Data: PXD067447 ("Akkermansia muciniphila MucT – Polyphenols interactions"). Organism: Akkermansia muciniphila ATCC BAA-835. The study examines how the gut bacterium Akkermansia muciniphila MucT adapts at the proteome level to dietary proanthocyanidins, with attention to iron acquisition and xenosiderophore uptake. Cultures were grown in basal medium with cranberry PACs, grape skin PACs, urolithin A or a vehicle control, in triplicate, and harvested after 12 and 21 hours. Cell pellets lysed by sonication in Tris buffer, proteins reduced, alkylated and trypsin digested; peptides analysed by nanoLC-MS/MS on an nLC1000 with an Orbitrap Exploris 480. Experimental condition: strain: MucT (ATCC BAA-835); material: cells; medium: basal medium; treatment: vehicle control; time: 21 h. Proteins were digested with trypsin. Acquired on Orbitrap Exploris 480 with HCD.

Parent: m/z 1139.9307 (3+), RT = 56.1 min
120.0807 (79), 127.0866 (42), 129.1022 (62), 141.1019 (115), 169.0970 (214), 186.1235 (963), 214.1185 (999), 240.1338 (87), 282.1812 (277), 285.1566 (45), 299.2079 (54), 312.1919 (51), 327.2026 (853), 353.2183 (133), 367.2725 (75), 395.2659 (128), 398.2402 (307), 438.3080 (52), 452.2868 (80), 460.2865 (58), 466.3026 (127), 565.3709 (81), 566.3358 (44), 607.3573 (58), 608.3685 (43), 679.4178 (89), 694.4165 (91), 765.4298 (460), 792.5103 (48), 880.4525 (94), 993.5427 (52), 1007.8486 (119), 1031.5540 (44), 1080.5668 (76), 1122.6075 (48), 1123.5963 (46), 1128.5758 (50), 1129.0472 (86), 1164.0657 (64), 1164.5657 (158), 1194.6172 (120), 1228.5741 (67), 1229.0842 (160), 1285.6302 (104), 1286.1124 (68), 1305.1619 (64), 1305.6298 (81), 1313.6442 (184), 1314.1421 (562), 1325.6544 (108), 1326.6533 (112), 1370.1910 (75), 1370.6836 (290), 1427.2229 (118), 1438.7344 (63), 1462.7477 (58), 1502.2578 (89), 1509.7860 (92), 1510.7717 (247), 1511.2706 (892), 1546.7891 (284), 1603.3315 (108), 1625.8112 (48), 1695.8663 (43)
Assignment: NVIAPALIGLEATEQTTADALMNSLDGTFNKAK - near certain, 99%
Modifications: none
Formula: C148H245N39O51S
Monoisotopic mass: 3416.7497 Da
Mass error: +6.0 ppm
Share of listed intensity explained: 71%
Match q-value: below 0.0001
Source protein: Enolase (eno, B2UQE2)
Species: Akkermansia muciniphila
Annotation:
120.0807: immonium F
129.1022: y1-H2O
141.1019: int. AP-CO
169.0970: int. AP
186.1235: a2
214.1185: b2
240.1338: int. APA
282.1812: int. IAP
299.2079: a3
327.2026: b3
353.2183: int. IAPA
395.2659: int. PALI
398.2402: b4
452.2868: int. PALIG
460.2865: y4
565.3709: int. PALIGL
566.3358: b6
607.3573: y5
679.4178: b7
765.4298: y7
792.5103: b8
880.4525: y8
993.5427: y9
1080.5668: y10
1164.0657: y22(2+)
1164.5657: y22(2+)+i
1194.6172: y11
1228.5741: y23(2+)
1229.0842: y23(2+)+i
1313.6442: y25(2+)
1314.1421: y25(2+)+i
1325.6544: y12
1326.6533: y12+i
1370.1910: y26(2+)
1438.7344: y13
1502.2578: y29-NH3(2+)
1509.7860: y14
1510.7717: y29(2+)
1695.8663: y16